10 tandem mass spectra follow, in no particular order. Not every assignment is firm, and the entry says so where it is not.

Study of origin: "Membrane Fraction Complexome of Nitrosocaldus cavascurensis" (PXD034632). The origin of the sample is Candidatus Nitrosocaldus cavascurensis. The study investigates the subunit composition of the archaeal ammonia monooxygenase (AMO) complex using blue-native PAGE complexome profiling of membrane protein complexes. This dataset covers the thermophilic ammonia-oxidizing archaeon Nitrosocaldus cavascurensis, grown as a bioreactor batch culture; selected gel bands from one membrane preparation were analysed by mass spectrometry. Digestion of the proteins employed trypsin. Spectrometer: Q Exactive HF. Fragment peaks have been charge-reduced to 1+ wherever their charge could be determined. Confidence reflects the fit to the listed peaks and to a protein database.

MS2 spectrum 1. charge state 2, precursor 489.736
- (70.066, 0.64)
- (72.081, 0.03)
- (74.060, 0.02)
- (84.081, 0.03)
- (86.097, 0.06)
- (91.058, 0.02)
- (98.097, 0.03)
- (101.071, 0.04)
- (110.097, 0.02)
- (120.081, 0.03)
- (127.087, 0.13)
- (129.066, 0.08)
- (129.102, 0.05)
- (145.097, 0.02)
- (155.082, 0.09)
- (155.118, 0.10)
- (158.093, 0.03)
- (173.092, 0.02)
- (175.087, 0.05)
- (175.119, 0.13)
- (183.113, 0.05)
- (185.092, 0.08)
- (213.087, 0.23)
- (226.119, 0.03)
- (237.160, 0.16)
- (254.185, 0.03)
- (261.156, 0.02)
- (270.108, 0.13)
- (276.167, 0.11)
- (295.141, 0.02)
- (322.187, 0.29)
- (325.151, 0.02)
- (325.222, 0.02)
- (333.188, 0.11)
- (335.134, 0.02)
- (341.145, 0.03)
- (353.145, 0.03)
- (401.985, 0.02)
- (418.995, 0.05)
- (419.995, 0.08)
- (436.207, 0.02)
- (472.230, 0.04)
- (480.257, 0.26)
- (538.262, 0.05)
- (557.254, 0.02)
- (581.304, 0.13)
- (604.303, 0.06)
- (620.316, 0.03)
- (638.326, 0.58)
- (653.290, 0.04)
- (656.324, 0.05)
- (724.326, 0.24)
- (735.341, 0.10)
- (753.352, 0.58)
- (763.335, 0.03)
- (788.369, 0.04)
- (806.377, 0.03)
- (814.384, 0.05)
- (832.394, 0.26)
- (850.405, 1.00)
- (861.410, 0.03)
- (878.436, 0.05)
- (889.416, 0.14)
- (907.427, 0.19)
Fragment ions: nothing assigned
ID: not identified

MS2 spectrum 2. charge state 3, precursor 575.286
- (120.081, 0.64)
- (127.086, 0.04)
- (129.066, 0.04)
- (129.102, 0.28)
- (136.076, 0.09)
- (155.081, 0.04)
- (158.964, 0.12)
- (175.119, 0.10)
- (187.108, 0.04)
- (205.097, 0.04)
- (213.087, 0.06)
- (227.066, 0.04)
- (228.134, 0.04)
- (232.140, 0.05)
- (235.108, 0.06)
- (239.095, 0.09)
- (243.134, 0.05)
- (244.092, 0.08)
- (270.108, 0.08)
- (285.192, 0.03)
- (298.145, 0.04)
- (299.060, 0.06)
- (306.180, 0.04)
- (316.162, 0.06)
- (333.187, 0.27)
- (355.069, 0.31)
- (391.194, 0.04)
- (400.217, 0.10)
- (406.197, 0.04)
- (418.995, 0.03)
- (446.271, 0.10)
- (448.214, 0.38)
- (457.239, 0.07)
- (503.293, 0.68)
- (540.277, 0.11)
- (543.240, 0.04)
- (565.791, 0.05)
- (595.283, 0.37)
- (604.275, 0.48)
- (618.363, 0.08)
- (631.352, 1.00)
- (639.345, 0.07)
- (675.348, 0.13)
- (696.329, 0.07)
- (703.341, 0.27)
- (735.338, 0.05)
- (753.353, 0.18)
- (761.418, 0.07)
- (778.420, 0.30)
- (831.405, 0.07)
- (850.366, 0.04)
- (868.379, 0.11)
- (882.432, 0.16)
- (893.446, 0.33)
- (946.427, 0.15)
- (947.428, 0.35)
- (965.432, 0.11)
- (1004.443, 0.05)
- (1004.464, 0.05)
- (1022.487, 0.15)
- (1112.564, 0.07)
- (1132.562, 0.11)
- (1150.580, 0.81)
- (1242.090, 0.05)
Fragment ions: imm. F 120.08; int. GA 129.07; y1+ 175.12; int. FG 205.10; int. VQ 228.13; y2+ 232.14; int. QD 244.09; b3+ 285.19; y3-NH3+ 316.16; y3+ 333.19; b4+ 400.22; y4+ 446.27; b5+ 457.24; y5+ 503.29; b6-CH4SO+ 540.28; b6+ 604.28; y7+ 631.35; b7-CH4SO+ 639.35; a7+ 675.35; b14++ 696.33; b7+ 703.34; y8+ 778.42; b8+ 831.41; b9-CH4SO+ 882.43; y9+ 893.45; b9+ 946.43
ID: KGVDGM(+15.99)VQDFGAGITGR
Confidence: 99%

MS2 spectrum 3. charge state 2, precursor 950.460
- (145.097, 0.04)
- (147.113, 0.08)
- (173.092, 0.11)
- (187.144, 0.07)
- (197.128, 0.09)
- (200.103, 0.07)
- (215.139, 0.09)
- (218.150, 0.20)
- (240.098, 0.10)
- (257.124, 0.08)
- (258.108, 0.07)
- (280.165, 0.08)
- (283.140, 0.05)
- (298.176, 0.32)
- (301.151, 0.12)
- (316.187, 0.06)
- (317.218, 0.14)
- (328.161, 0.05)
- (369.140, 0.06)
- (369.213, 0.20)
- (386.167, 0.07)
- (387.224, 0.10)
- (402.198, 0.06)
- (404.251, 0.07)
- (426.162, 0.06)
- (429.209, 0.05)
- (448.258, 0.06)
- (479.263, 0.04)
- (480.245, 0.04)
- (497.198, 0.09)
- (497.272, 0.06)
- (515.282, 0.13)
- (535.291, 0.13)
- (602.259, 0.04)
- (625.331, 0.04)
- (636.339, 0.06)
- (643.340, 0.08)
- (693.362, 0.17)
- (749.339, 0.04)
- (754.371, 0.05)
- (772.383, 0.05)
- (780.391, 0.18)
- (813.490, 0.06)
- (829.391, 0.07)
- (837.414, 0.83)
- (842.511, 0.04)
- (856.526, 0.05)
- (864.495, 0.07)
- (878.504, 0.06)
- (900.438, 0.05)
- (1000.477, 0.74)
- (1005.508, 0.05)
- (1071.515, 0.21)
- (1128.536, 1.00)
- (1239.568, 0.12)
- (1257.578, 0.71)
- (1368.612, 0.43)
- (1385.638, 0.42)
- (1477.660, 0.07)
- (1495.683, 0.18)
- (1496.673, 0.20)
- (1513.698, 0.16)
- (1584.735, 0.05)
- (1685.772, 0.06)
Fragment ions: int. TA-CO 145.10; y1+ 147.11; int. TA 173.09; a2+ 187.14; b2-H2O+ 197.13; int. AQ 200.10; b2+ 215.14; y2+ 218.15; int. QE-H2O 240.10; int. QQ 257.12; int. QE 258.11; int. TAQ-H2O 283.14; b3-H2O+ 298.18; int. TAQ 301.15; b3+ 316.19; y3+ 317.22; int. AQQ 328.16; b4-H2O+ 369.21; int. QQE 386.17; b4+ 387.22; int. TTAQ 402.20; int. TAQQ 429.21; y4+ 448.26; b5-H2O+ 497.27; b5+ 515.28; y5+ 535.29; b6-H2O+ 625.33; y6+ 636.34; b6+ 643.34; y7+ 693.36; b7-H2O+ 754.37; b7+ 772.38; y8+ 780.39; y9+ 837.41; b9+ 900.44; y10+ 1000.48; y11+ 1071.52; y12+ 1128.54; y13-H2O+ 1239.57; y13+ 1257.58; y14-NH3+ 1368.61; y14+ 1385.64; y15-H2O+ 1495.68; y15-NH3+ 1496.67; y15+ 1513.70; y16+ 1584.74; y17+ 1685.77
ID: LTTAQQEGAYGSGTSMVAK
Confidence: 99%

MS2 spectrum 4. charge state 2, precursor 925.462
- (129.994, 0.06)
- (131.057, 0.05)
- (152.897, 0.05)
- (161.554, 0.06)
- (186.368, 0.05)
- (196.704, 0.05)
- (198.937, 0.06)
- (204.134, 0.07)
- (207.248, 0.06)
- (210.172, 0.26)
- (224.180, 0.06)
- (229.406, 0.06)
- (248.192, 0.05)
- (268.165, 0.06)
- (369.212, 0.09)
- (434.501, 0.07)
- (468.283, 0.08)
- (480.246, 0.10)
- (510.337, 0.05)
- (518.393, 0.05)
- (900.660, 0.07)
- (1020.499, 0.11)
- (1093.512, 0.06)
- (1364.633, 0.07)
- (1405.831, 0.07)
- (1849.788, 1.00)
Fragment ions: y2+ 204.13; b3-H2O+ 268.17; b4-H2O+ 369.21; b5-H2O+ 468.28; y4+ 480.25; y10+ 1020.50; y13+ 1364.63
ID: ATLTVNETGPDTGIFEGK
Confidence: 60%
Also possible: none of these - 40%

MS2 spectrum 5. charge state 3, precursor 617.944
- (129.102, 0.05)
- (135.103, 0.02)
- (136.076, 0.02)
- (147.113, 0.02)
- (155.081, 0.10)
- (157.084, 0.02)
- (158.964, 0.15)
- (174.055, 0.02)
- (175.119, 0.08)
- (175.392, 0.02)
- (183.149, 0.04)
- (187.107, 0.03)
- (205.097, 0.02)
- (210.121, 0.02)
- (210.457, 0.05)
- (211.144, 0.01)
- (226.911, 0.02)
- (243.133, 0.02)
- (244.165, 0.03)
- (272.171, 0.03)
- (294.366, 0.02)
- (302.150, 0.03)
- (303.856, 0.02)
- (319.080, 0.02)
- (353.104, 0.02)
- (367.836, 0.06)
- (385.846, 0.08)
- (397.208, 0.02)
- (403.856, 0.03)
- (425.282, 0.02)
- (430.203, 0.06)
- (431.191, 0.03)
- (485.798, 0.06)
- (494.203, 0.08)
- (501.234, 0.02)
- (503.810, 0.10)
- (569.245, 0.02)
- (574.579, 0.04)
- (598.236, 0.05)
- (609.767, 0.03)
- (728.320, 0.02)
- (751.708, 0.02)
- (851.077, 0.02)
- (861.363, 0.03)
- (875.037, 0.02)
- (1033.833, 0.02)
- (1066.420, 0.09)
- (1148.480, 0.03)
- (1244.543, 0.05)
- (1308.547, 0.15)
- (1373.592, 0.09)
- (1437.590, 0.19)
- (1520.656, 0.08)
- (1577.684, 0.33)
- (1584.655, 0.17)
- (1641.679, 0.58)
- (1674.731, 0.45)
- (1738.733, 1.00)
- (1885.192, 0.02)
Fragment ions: int. PG 155.08; y1+ 175.12; a2+ 183.15; int. GF 205.10; b2+ 211.14; int. EL 243.13; int. PGF 302.15; y4-CH4SO+ 430.20; int. PGFE 431.19; y4+ 494.20; y10++ 598.24; y15-NH3++ 861.36; y9+ 1066.42; y11-CH4SO+ 1244.54; y11+ 1308.55; y12-CH4SO+ 1373.59; y12+ 1437.59; y13-CH4SO+ 1520.66; y14-CH4SO+ 1577.68; y13+ 1584.66; y14+ 1641.68; y15-CH4SO+ 1674.73; y15+ 1738.73
ID: IPGFELEGRDEDGM(+15.99)DR
Confidence: 99%

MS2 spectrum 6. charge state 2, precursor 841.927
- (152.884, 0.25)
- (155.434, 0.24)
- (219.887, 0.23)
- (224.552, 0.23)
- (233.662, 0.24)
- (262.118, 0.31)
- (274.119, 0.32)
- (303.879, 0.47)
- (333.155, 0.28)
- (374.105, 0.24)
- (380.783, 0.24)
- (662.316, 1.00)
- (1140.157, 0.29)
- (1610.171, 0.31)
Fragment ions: b2+ 262.12; b3+ 333.16; y6+ 662.32
ID: NFALIEGYIPASMEK
Confidence: 60%
Also possible: none of these - 40%

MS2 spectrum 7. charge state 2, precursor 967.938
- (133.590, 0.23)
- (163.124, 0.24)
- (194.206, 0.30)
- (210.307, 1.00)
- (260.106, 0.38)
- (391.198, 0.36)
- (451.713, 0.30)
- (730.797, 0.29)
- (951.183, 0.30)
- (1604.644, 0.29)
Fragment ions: b2+ 260.11; y3+ 391.20
ID: VC(+57.02)FPSETSVSGFVM(+15.99)PM(+15.99)K
Confidence: 60%
Also possible: none of these - 40%

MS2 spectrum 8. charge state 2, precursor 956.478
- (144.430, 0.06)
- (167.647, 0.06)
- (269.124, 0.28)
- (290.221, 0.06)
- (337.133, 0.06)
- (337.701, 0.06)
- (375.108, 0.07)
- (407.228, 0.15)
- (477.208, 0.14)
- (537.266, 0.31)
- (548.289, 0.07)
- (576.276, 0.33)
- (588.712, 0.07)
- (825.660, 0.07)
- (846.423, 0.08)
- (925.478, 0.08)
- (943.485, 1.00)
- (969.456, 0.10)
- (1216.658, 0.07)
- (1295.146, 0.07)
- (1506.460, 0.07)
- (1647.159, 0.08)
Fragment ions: int. PGN 269.12; y3+ 407.23; b5-H2O+ 477.21; int. PPGGEV 537.27; b6-H2O+ 576.28; y8+ 846.42; y9-H2O+ 925.48; y9+ 943.49; b9+ 969.46
ID: EPPGNVFDIPPGGEVPYK
Confidence: 60%
Also possible: none of these - 40%

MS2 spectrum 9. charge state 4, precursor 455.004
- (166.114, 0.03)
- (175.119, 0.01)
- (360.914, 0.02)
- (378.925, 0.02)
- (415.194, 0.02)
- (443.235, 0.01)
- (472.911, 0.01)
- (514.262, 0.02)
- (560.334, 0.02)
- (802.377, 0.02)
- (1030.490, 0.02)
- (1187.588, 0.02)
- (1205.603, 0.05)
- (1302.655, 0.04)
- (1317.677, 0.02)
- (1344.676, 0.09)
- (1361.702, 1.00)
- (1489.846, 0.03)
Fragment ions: y12+ 1489.85
ID: EPTPRPVIEHKEEKK
Confidence: 60%
Also possible: none of these - 40%

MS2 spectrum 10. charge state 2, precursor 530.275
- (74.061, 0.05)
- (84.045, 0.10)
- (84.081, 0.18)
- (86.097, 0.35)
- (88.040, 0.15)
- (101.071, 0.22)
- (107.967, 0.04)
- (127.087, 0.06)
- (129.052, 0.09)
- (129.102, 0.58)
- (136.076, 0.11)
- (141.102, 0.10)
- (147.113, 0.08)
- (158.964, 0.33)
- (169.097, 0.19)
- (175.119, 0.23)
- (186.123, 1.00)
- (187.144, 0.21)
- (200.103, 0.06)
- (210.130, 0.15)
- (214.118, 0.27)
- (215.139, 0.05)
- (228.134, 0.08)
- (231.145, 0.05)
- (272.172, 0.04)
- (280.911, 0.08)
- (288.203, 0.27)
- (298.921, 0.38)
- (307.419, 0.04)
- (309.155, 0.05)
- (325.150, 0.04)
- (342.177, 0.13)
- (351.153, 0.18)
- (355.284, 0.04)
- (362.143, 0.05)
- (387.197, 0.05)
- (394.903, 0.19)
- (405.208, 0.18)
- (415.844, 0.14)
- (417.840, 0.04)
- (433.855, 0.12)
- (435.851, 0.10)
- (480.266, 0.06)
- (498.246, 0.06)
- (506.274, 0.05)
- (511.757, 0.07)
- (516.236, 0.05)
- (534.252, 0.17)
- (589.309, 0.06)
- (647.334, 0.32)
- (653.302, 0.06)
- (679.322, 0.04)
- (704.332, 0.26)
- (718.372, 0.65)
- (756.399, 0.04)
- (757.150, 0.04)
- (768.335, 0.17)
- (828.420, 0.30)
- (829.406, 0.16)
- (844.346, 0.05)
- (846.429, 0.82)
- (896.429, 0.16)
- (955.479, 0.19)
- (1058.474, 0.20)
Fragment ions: nothing assigned
ID: unassigned